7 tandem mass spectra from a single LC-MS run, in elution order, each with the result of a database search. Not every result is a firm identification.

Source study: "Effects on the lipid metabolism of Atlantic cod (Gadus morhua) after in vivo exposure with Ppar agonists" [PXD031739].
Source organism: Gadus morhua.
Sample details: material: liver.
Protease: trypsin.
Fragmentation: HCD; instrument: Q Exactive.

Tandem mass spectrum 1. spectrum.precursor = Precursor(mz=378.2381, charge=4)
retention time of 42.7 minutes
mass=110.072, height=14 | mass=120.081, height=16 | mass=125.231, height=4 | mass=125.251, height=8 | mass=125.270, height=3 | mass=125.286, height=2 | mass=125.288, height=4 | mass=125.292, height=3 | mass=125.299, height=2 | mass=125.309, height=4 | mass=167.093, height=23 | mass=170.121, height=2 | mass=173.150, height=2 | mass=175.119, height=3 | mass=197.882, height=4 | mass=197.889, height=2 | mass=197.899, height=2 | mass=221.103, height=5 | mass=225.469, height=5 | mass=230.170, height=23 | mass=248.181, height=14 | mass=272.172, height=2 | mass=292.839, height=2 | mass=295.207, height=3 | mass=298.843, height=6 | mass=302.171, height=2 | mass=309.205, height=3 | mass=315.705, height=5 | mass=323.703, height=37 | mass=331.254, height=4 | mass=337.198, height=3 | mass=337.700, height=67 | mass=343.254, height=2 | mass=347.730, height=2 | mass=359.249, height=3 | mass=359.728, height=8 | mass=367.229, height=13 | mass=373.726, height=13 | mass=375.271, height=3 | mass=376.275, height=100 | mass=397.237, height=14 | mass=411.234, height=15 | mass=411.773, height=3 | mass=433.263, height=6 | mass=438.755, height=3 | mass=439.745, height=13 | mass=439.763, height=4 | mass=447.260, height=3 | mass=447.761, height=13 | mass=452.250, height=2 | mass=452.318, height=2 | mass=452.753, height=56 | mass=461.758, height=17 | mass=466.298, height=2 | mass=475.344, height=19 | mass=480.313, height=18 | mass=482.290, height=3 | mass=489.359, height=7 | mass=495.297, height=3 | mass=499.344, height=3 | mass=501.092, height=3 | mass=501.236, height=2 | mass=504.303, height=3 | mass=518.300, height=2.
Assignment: [TMT6plex]-HLH[Carbamidomethyl]FTLVK[TMT6plex] [very likely, 90%]
PTMs: a TMT 6/10/11-plex tag on the N-terminus, carbamidomethylation on H3 and a TMT 6/10/11-plex tag on K8; Error: -0.0 ppm; Bonds covered: 7 of 7; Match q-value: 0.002; Neutral mass: 1508.923 Da
Marked peaks:
mass=110.072, height=14 "imm H" | mass=120.081, height=16 "imm F" | mass=125.231, height=4 "?" | mass=125.251, height=8 "?" | mass=125.270, height=3 "?" | mass=125.286, height=2 "?" | mass=125.288, height=4 "?" | mass=125.292, height=3 "?" | mass=125.299, height=2 "?" | mass=125.309, height=4 "?" | mass=167.093, height=23 "?" | mass=170.121, height=2 "?" | mass=173.150, height=2 "?" | mass=175.119, height=3 "?" | mass=197.882, height=4 "?" | mass=197.889, height=2 "?" | mass=197.899, height=2 "?" | mass=221.103, height=5 "?" | mass=225.469, height=5 "b3+++" | mass=230.170, height=23 "intact tag" | mass=248.181, height=14 "?" | mass=272.172, height=2 "?" | mass=292.839, height=2 "?" | mass=295.207, height=3 "?" | mass=298.843, height=6 "?" | mass=302.171, height=2 "?" | mass=309.205, height=3 "?" | mass=315.705, height=5 "?" | mass=323.703, height=37 "?" | mass=331.254, height=4 "?" | mass=337.198, height=3 "?" | mass=337.700, height=67 "b3++" | mass=343.254, height=2 "?" | mass=347.730, height=2 "?" | mass=359.249, height=3 "y1-NH3" | mass=359.728, height=8 "?" | mass=367.229, height=13 "b1" | mass=373.726, height=13 "?" | mass=375.271, height=3 "?" | mass=376.275, height=100 "y1" | mass=397.237, height=14 "?" | mass=411.234, height=15 "b4++" | mass=411.773, height=3 "?" | mass=433.263, height=6 "?" | mass=438.755, height=3 "?" | mass=439.745, height=13 "?" | mass=439.763, height=4 "?" | mass=447.260, height=3 "?" | mass=447.761, height=13 "?" | mass=452.250, height=2 "?" | mass=452.318, height=2 "a2" | mass=452.753, height=56 "b5-H2O++" | mass=461.758, height=17 "b5++" | mass=466.298, height=2 "?" | mass=475.344, height=19 "y2" | mass=480.313, height=18 "b2" | mass=482.290, height=3 "?" | mass=489.359, height=7 "?" | mass=495.297, height=3 "?" | mass=499.344, height=3 "?" | mass=501.092, height=3 "?" | mass=501.236, height=2 "?" | mass=504.303, height=3 "?" | mass=518.300, height=2 "b6++".

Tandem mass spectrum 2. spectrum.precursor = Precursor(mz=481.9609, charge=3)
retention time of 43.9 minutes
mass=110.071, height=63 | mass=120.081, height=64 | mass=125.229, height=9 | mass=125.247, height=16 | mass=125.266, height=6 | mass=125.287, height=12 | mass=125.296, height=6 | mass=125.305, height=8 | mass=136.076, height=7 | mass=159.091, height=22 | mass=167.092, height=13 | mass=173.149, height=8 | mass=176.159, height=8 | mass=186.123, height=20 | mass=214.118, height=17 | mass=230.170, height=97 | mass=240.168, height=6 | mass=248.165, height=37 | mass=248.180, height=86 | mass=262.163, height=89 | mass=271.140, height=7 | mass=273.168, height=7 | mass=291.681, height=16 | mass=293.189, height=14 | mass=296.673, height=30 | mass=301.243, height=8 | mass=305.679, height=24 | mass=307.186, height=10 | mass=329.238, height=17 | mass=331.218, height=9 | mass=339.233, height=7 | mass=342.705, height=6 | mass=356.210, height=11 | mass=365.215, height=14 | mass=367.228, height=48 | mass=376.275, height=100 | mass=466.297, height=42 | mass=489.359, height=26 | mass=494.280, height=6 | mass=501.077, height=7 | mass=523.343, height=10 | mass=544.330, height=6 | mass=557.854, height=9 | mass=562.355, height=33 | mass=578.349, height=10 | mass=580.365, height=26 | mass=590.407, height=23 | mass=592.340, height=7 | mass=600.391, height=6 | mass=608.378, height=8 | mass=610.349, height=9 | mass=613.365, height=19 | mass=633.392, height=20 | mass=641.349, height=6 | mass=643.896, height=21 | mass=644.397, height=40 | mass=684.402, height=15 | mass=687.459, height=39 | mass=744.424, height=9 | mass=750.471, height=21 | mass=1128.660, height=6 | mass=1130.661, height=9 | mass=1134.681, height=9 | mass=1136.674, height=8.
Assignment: [TMT6plex]-VH[Carbamidomethyl]SFPTLK[TMT6plex] [toss-up, 60%]
Neutral mass: 1442.861 Da
Marked peaks:
mass=110.071, height=63 "imm H" | mass=120.081, height=64 "imm F" | mass=125.229, height=9 "?" | mass=125.247, height=16 "?" | mass=125.266, height=6 "?" | mass=125.287, height=12 "?" | mass=125.296, height=6 "?" | mass=125.305, height=8 "?" | mass=136.076, height=7 "?" | mass=159.091, height=22 "?" | mass=167.092, height=13 "?" | mass=173.149, height=8 "?" | mass=176.159, height=8 "?" | mass=186.123, height=20 "?" | mass=214.118, height=17 "?" | mass=230.170, height=97 "intact tag" | mass=240.168, height=6 "?" | mass=248.165, height=37 "?" | mass=248.180, height=86 "?" | mass=262.163, height=89 "b2++" | mass=271.140, height=7 "?" | mass=273.168, height=7 "?" | mass=291.681, height=16 "?" | mass=293.189, height=14 "?" | mass=296.673, height=30 "b3-H2O++" | mass=301.243, height=8 "a1" | mass=305.679, height=24 "b3++" | mass=307.186, height=10 "?" | mass=329.238, height=17 "b1" | mass=331.218, height=9 "?" | mass=339.233, height=7 "?" | mass=342.705, height=6 "?" | mass=356.210, height=11 "?" | mass=365.215, height=14 "?" | mass=367.228, height=48 "?" | mass=376.275, height=100 "y1" | mass=466.297, height=42 "?" | mass=489.359, height=26 "y2" | mass=494.280, height=6 "?" | mass=501.077, height=7 "?" | mass=523.343, height=10 "?" | mass=544.330, height=6 "?" | mass=557.854, height=9 "?" | mass=562.355, height=33 "?" | mass=578.349, height=10 "?" | mass=580.365, height=26 "?" | mass=590.407, height=23 "y3" | mass=592.340, height=7 "b3-H2O" | mass=600.391, height=6 "?" | mass=608.378, height=8 "?" | mass=610.349, height=9 "b3" | mass=613.365, height=19 "?" | mass=633.392, height=20 "?" | mass=641.349, height=6 "?" | mass=643.896, height=21 "?" | mass=644.397, height=40 "?" | mass=684.402, height=15 "?" | mass=687.459, height=39 "y4" | mass=744.424, height=9 "?" | mass=750.471, height=21 "?" | mass=1128.660, height=6 "?" | mass=1130.661, height=9 "?" | mass=1134.681, height=9 "?" | mass=1136.674, height=8 "?".

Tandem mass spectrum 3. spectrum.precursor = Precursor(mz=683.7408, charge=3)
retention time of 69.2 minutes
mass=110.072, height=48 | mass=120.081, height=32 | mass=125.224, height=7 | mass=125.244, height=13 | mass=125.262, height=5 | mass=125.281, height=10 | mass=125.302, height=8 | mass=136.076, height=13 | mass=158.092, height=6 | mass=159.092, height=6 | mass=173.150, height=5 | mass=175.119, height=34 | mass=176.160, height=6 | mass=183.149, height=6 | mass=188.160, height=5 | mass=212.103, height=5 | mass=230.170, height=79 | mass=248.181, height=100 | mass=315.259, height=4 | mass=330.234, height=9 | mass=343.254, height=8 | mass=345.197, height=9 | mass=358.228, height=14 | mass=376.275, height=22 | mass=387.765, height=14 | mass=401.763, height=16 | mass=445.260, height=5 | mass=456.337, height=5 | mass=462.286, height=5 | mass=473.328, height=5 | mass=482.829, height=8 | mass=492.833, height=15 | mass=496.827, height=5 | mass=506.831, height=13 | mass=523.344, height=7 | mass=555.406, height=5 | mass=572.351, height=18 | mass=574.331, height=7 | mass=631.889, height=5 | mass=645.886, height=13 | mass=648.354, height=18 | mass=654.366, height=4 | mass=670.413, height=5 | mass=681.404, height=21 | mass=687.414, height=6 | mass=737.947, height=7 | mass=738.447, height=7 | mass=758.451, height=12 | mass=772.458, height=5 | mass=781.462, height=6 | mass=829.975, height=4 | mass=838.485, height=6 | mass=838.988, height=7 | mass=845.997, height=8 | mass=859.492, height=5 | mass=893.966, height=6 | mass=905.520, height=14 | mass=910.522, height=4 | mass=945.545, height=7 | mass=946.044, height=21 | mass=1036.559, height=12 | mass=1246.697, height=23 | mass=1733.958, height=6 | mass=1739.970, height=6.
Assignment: [TMT6plex]-QSK[TMT6plex]PIMFALSNVVR via the M+1 peak [near certain, 99%]
PTMs: a TMT 6/10/11-plex tag on the N-terminus and a TMT 6/10/11-plex tag on K3; Bonds covered: 11 of 13; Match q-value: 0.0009; Neutral mass: 2048.201 Da (M+1 peak)
Marked peaks:
mass=110.072, height=48 "?" | mass=120.081, height=32 "imm F" | mass=125.224, height=7 "?" | mass=125.244, height=13 "?" | mass=125.262, height=5 "?" | mass=125.281, height=10 "?" | mass=125.302, height=8 "?" | mass=136.076, height=13 "?" | mass=158.092, height=6 "y1-NH3" | mass=159.092, height=6 "?" | mass=173.150, height=5 "?" | mass=175.119, height=34 "y1" | mass=176.160, height=6 "?" | mass=183.149, height=6 "?" | mass=188.160, height=5 "?" | mass=212.103, height=5 "?" | mass=230.170, height=79 "intact tag" | mass=248.181, height=100 "?" | mass=315.259, height=4 "?" | mass=330.234, height=9 "a1" | mass=343.254, height=8 "?" | mass=345.197, height=9 "?" | mass=358.228, height=14 "b1" | mass=376.275, height=22 "?" | mass=387.765, height=14 "?" | mass=401.763, height=16 "b3++" | mass=445.260, height=5 "b2" | mass=456.337, height=5 "?" | mass=462.286, height=5 "?" | mass=473.328, height=5 "?" | mass=482.829, height=8 "?" | mass=492.833, height=15 "?" | mass=496.827, height=5 "?" | mass=506.831, height=13 "b5++" | mass=523.344, height=7 "?" | mass=555.406, height=5 "?" | mass=572.351, height=18 "b6++" | mass=574.331, height=7 "y5" | mass=631.889, height=5 "?" | mass=645.886, height=13 "b7++" | mass=648.354, height=18 "?" | mass=654.366, height=4 "?" | mass=670.413, height=5 "?" | mass=681.404, height=21 "b8++" | mass=687.414, height=6 "y6" | mass=737.947, height=7 "b9++" | mass=738.447, height=7 "b9++ M+1" | mass=758.451, height=12 "y7" | mass=772.458, height=5 "b10-H2O++" | mass=781.462, height=6 "b10++" | mass=829.975, height=4 "b11-NH3++" | mass=838.485, height=6 "b11++" | mass=838.988, height=7 "b11++ M+1" | mass=845.997, height=8 "y13++" | mass=859.492, height=5 "?" | mass=893.966, height=6 "?" | mass=905.520, height=14 "y8" | mass=910.522, height=4 "?" | mass=945.545, height=7 "?" | mass=946.044, height=21 "?" | mass=1036.559, height=12 "y9" | mass=1246.697, height=23 "y11" | mass=1733.958, height=6 "?" | mass=1739.970, height=6 "?".

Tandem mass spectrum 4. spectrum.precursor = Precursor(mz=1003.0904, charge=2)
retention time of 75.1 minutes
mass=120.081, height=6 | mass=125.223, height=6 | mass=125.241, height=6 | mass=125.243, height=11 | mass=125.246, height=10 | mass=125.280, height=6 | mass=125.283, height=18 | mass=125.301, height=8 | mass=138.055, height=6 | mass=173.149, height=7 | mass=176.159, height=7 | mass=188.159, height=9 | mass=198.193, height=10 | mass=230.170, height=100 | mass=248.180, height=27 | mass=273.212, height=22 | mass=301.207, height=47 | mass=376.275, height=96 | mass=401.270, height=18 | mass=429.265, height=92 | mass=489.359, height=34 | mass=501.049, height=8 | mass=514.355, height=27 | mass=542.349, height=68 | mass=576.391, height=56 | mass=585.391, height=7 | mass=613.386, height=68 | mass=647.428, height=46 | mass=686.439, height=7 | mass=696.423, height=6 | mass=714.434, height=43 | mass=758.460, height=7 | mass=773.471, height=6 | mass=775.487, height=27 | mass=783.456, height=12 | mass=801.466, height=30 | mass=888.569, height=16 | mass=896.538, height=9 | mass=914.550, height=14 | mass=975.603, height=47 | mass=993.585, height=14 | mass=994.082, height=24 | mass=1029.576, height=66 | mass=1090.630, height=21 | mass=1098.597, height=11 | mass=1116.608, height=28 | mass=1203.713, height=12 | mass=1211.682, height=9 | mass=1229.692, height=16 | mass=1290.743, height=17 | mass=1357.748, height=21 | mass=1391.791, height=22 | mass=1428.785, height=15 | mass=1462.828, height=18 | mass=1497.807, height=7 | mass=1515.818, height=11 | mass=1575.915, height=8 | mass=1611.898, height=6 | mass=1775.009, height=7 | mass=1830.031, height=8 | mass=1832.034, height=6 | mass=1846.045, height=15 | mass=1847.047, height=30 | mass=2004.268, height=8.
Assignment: [TMT6plex]-AQLATSLDSLQASIK[TMT6plex] via the M+1 peak [near certain, 99%]
PTMs: a TMT 6/10/11-plex tag on the N-terminus and a TMT 6/10/11-plex tag on K15; Bonds covered: 14 of 14; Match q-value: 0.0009; Neutral mass: 2004.166 Da (M+1 peak)
Marked peaks:
mass=120.081, height=6 "?" | mass=125.223, height=6 "?" | mass=125.241, height=6 "?" | mass=125.243, height=11 "?" | mass=125.246, height=10 "?" | mass=125.280, height=6 "?" | mass=125.283, height=18 "?" | mass=125.301, height=8 "?" | mass=138.055, height=6 "?" | mass=173.149, height=7 "?" | mass=176.159, height=7 "?" | mass=188.159, height=9 "?" | mass=198.193, height=10 "?" | mass=230.170, height=100 "intact tag" | mass=248.180, height=27 "?" | mass=273.212, height=22 "a1" | mass=301.207, height=47 "b1" | mass=376.275, height=96 "y1" | mass=401.270, height=18 "a2" | mass=429.265, height=92 "b2" | mass=489.359, height=34 "y2" | mass=501.049, height=8 "?" | mass=514.355, height=27 "a3" | mass=542.349, height=68 "b3" | mass=576.391, height=56 "y3" | mass=585.391, height=7 "a4" | mass=613.386, height=68 "b4" | mass=647.428, height=46 "y4" | mass=686.439, height=7 "a5" | mass=696.423, height=6 "b5-H2O" | mass=714.434, height=43 "b5" | mass=758.460, height=7 "y5-NH3" | mass=773.471, height=6 "a6" | mass=775.487, height=27 "y5" | mass=783.456, height=12 "b6-H2O" | mass=801.466, height=30 "b6" | mass=888.569, height=16 "y6" | mass=896.538, height=9 "b7-H2O" | mass=914.550, height=14 "b7" | mass=975.603, height=47 "y7" | mass=993.585, height=14 "precursor-H2O++" | mass=994.082, height=24 "precursor-NH3++" | mass=1029.576, height=66 "b8" | mass=1090.630, height=21 "y8" | mass=1098.597, height=11 "b9-H2O" | mass=1116.608, height=28 "b9" | mass=1203.713, height=12 "y9" | mass=1211.682, height=9 "b10-H2O" | mass=1229.692, height=16 "b10" | mass=1290.743, height=17 "y10" | mass=1357.748, height=21 "b11" | mass=1391.791, height=22 "y11" | mass=1428.785, height=15 "b12" | mass=1462.828, height=18 "y12" | mass=1497.807, height=7 "b13-H2O" | mass=1515.818, height=11 "b13" | mass=1575.915, height=8 "y13" | mass=1611.898, height=6 "?" | mass=1775.009, height=7 "?" | mass=1830.031, height=8 "?" | mass=1832.034, height=6 "?" | mass=1846.045, height=15 "?" | mass=1847.047, height=30 "?" | mass=2004.268, height=8 "?".

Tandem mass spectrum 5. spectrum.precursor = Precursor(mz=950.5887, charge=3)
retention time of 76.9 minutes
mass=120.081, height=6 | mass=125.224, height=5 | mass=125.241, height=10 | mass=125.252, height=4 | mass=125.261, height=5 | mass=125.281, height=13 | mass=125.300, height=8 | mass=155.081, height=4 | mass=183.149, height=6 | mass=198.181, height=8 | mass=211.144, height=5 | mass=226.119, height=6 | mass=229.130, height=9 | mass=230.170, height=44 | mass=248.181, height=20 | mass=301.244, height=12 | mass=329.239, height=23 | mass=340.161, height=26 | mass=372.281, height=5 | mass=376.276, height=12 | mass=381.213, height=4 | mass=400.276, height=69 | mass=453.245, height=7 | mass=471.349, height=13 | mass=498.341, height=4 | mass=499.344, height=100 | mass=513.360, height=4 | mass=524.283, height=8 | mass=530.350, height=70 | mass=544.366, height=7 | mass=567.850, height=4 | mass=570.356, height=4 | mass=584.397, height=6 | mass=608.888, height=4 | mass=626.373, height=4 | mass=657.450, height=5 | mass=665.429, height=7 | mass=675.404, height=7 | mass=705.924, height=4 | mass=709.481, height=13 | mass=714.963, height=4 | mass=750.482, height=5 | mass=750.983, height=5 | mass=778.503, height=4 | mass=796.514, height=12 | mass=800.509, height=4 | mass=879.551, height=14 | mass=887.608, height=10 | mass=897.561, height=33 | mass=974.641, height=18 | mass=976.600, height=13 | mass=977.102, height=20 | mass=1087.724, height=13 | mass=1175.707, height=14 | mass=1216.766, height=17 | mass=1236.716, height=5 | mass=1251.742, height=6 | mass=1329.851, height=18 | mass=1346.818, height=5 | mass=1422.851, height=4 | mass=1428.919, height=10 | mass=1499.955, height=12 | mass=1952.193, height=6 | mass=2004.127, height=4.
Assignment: [TMT6plex]-VAVPLSTPGGQIAVLELSK[TMT6plex]PGK[TMT6plex] via the M+1 peak [near certain, 99%]
PTMs: a TMT 6/10/11-plex tag on the N-terminus, a TMT 6/10/11-plex tag on K19 and a TMT 6/10/11-plex tag on K22; Bonds covered: 16 of 21; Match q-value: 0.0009; Neutral mass: 2848.744 Da (M+1 peak)
Marked peaks:
mass=120.081, height=6 "?" | mass=125.224, height=5 "?" | mass=125.241, height=10 "?" | mass=125.252, height=4 "?" | mass=125.261, height=5 "?" | mass=125.281, height=13 "?" | mass=125.300, height=8 "?" | mass=155.081, height=4 "int. PG" | mass=183.149, height=6 "int. PL-CO" | mass=198.181, height=8 "?" | mass=211.144, height=5 "int. PL" | mass=226.119, height=6 "?" | mass=229.130, height=9 "?" | mass=230.170, height=44 "intact tag" | mass=248.181, height=20 "?" | mass=301.244, height=12 "a1" | mass=329.239, height=23 "b1" | mass=340.161, height=26 "int. PGGQ" | mass=372.281, height=5 "a2" | mass=376.276, height=12 "y1" | mass=381.213, height=4 "?" | mass=400.276, height=69 "b2" | mass=453.245, height=7 "int. PGGQI" | mass=471.349, height=13 "a3" | mass=498.341, height=4 "?" | mass=499.344, height=100 "b3" | mass=513.360, height=4 "?" | mass=524.283, height=8 "int. PGGQIA" | mass=530.350, height=70 "y3" | mass=544.366, height=7 "y6++" | mass=567.850, height=4 "?" | mass=570.356, height=4 "?" | mass=584.397, height=6 "?" | mass=608.888, height=4 "y7++" | mass=626.373, height=4 "?" | mass=657.450, height=5 "?" | mass=665.429, height=7 "y8++" | mass=675.404, height=7 "?" | mass=705.924, height=4 "?" | mass=709.481, height=13 "b5" | mass=714.963, height=4 "y9++" | mass=750.482, height=5 "y10++" | mass=750.983, height=5 "y10++ M+1" | mass=778.503, height=4 "b6-H2O" | mass=796.514, height=12 "b6" | mass=800.509, height=4 "?" | mass=879.551, height=14 "b7-H2O" | mass=887.608, height=10 "y4" | mass=897.561, height=33 "b7" | mass=974.641, height=18 "y5" | mass=976.600, height=13 "y15++" | mass=977.102, height=20 "y15++ M+1" | mass=1087.724, height=13 "y6" | mass=1175.707, height=14 "y19++" | mass=1216.766, height=17 "y7" | mass=1236.716, height=5 "b11" | mass=1251.742, height=6 "?" | mass=1329.851, height=18 "y8" | mass=1346.818, height=5 "?" | mass=1422.851, height=4 "?" | mass=1428.919, height=10 "y9" | mass=1499.955, height=12 "y10" | mass=1952.193, height=6 "y15" | mass=2004.127, height=4 "?".

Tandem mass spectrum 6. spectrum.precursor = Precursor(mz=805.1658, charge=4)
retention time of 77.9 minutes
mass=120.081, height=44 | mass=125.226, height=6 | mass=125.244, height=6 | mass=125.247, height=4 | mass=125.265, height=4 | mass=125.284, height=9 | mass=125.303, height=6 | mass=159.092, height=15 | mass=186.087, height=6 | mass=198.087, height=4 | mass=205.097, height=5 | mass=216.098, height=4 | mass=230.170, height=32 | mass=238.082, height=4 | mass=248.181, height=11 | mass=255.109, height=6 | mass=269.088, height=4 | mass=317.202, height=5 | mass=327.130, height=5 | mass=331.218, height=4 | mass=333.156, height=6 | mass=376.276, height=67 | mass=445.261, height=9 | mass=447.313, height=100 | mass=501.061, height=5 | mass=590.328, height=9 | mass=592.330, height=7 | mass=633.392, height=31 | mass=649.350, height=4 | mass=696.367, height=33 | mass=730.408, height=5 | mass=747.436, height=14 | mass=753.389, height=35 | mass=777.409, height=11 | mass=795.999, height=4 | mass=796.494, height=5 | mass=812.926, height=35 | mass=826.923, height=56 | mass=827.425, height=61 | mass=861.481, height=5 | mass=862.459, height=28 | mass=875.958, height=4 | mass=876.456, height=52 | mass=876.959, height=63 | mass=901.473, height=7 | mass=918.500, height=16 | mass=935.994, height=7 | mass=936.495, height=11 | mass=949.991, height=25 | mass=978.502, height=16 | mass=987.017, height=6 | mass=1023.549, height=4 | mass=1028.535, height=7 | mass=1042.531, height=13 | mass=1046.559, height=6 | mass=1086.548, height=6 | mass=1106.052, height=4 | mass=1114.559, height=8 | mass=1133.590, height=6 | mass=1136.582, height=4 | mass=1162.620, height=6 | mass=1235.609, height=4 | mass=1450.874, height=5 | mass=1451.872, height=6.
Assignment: [TMT6plex]-SGAFGQVFRPDNFVFGQSGAGNNWAK[TMT6plex] via the M+1 peak [near certain, 99%]
PTMs: a TMT 6/10/11-plex tag on the N-terminus and a TMT 6/10/11-plex tag on K26; Bonds covered: 22 of 25; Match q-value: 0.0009; Neutral mass: 3216.634 Da (M+1 peak)
Marked peaks:
mass=120.081, height=44 "imm F" | mass=125.226, height=6 "?" | mass=125.244, height=6 "?" | mass=125.247, height=4 "?" | mass=125.265, height=4 "?" | mass=125.284, height=9 "?" | mass=125.303, height=6 "?" | mass=159.092, height=15 "imm W" | mass=186.087, height=6 "int. GQ" | mass=198.087, height=4 "int. QS-H2O" | mass=205.097, height=5 "int. FG" | mass=216.098, height=4 "int. QS" | mass=230.170, height=32 "intact tag" | mass=238.082, height=4 "?" | mass=248.181, height=11 "?" | mass=255.109, height=6 "?" | mass=269.088, height=4 "?" | mass=317.202, height=5 "b1" | mass=327.130, height=5 "int. PDN" | mass=331.218, height=4 "?" | mass=333.156, height=6 "int. FGQ" | mass=376.276, height=67 "y1" | mass=445.261, height=9 "b3" | mass=447.313, height=100 "y2" | mass=501.061, height=5 "?" | mass=590.328, height=9 "b9++" | mass=592.330, height=7 "b4" | mass=633.392, height=31 "y3" | mass=649.350, height=4 "b5" | mass=696.367, height=33 "b11++" | mass=730.408, height=5 "y4-NH3" | mass=747.436, height=14 "y4" | mass=753.389, height=35 "b12++" | mass=777.409, height=11 "b6" | mass=795.999, height=4 "?" | mass=796.494, height=5 "?" | mass=812.926, height=35 "?" | mass=826.923, height=56 "b13++" | mass=827.425, height=61 "b13++ M+1" | mass=861.481, height=5 "y5" | mass=862.459, height=28 "?" | mass=875.958, height=4 "?" | mass=876.456, height=52 "b14++" | mass=876.959, height=63 "b14++ M+1" | mass=901.473, height=7 "y6-NH3" | mass=918.500, height=16 "y6" | mass=935.994, height=7 "?" | mass=936.495, height=11 "?" | mass=949.991, height=25 "b15++" | mass=978.502, height=16 "b16++" | mass=987.017, height=6 "?" | mass=1023.549, height=4 "b8" | mass=1028.535, height=7 "?" | mass=1042.531, height=13 "b17++" | mass=1046.559, height=6 "y8" | mass=1086.548, height=6 "?" | mass=1106.052, height=4 "b19-NH3++" | mass=1114.559, height=8 "b19++" | mass=1133.590, height=6 "y9" | mass=1136.582, height=4 "?" | mass=1162.620, height=6 "b9-NH3" | mass=1235.609, height=4 "b22++" | mass=1450.874, height=5 "?" | mass=1451.872, height=6 "?".

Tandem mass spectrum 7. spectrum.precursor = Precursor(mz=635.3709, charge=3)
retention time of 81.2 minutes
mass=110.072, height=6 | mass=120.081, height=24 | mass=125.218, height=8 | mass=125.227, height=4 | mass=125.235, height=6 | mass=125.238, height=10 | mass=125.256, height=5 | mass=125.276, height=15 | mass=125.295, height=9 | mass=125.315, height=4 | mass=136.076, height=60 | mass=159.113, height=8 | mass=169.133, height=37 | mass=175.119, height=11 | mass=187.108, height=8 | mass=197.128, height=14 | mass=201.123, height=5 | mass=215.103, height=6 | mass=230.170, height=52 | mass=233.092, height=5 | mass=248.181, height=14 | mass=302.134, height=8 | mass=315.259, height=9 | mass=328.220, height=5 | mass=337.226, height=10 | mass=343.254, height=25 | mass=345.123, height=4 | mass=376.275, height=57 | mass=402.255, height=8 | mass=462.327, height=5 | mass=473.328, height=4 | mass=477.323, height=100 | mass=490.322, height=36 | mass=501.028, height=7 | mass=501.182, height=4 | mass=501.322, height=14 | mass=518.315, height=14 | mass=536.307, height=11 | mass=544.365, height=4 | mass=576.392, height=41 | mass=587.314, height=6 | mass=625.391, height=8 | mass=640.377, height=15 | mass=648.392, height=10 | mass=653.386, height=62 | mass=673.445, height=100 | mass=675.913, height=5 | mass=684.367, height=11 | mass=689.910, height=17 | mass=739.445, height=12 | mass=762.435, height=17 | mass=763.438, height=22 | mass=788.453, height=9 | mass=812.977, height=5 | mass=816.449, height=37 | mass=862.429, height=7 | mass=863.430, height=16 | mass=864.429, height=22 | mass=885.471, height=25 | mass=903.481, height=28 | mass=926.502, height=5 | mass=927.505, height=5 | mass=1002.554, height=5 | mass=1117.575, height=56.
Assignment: [TMT6plex]-LFYYSVDLPVTK[TMT6plex] via the M+1 peak [near certain, 99%]
PTMs: a TMT 6/10/11-plex tag on the N-terminus and a TMT 6/10/11-plex tag on K12; Bonds covered: 11 of 11; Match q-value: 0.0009; Neutral mass: 1903.091 Da (M+1 peak)
Marked peaks:
mass=110.072, height=6 "?" | mass=120.081, height=24 "imm F" | mass=125.218, height=8 "?" | mass=125.227, height=4 "?" | mass=125.235, height=6 "?" | mass=125.238, height=10 "?" | mass=125.256, height=5 "?" | mass=125.276, height=15 "?" | mass=125.295, height=9 "?" | mass=125.315, height=4 "?" | mass=136.076, height=60 "imm Y" | mass=159.113, height=8 "int. SV-CO" | mass=169.133, height=37 "int. PV-CO" | mass=175.119, height=11 "?" | mass=187.108, height=8 "int. SV" | mass=197.128, height=14 "int. PV" | mass=201.123, height=5 "int. VT" | mass=215.103, height=6 "int. VD" | mass=230.170, height=52 "intact tag" | mass=233.092, height=5 "?" | mass=248.181, height=14 "?" | mass=302.134, height=8 "int. SVD" | mass=315.259, height=9 "a1" | mass=328.220, height=5 "y4-H2O++" | mass=337.226, height=10 "y4++" | mass=343.254, height=25 "b1" | mass=345.123, height=4 "?" | mass=376.275, height=57 "y1" | mass=402.255, height=8 "?" | mass=462.327, height=5 "a2" | mass=473.328, height=4 "?" | mass=477.323, height=100 "y2" | mass=490.322, height=36 "b2" | mass=501.028, height=7 "?" | mass=501.182, height=4 "?" | mass=501.322, height=14 "?" | mass=518.315, height=14 "?" | mass=536.307, height=11 "?" | mass=544.365, height=4 "?" | mass=576.392, height=41 "y3" | mass=587.314, height=6 "?" | mass=625.391, height=8 "a3" | mass=640.377, height=15 "?" | mass=648.392, height=10 "?" | mass=653.386, height=62 "b3" | mass=673.445, height=100 "y4" | mass=675.913, height=5 "?" | mass=684.367, height=11 "?" | mass=689.910, height=17 "?" | mass=739.445, height=12 "?" | mass=762.435, height=17 "?" | mass=763.438, height=22 "?" | mass=788.453, height=9 "a4" | mass=812.977, height=5 "?" | mass=816.449, height=37 "b4" | mass=862.429, height=7 "?" | mass=863.430, height=16 "?" | mass=864.429, height=22 "?" | mass=885.471, height=25 "b5-H2O" | mass=903.481, height=28 "b5" | mass=926.502, height=5 "?" | mass=927.505, height=5 "?" | mass=1002.554, height=5 "b6" | mass=1117.575, height=56 "b7".